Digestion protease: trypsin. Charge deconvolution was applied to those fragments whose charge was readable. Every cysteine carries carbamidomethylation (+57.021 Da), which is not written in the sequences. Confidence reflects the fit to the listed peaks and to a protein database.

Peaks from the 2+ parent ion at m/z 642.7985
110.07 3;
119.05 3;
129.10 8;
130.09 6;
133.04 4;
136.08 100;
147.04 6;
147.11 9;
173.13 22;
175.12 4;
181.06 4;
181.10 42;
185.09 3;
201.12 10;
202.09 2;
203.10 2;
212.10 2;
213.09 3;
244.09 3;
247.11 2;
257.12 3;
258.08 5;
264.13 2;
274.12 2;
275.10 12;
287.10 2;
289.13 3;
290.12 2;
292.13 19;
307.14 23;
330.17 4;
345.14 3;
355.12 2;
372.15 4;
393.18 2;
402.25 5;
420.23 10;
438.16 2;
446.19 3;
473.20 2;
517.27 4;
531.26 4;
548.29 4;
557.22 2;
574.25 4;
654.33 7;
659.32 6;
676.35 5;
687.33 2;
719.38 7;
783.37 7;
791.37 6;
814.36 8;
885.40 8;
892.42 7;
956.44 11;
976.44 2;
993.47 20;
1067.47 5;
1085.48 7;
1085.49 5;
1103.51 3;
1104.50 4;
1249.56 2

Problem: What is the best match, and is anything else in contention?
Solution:
1. YQTTDQQLCK (99%)

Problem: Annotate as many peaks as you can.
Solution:
147.11 → y1
307.14 → y2
420.23 → y3
548.29 → y4
676.35 → y5
791.37 → y6
892.42 → y7
993.47 → y8
292.13 → b2
393.18 → b3
129.10 → y1-H2O
130.09 → y1-NH3
289.13 → y2-H2O
290.12 → y2-NH3
531.26 → y4-NH3
659.32 → y5-NH3
976.44 → y8-NH3
1103.51 → y9-H2O
1104.50 → y9-NH3
275.10 → b2-NH3
264.13 → a2
185.09 → int. TT-H2O
203.10 → int. TT
244.09 → int. DQ
257.12 → int. QQ
274.12 → int. LC
345.14 → int. TDQ
372.15 → int. DQQ
446.19 → int. QTTD
473.20 → int. TDQQ
133.04 → Imm-C(cam)
136.08 → Imm-Y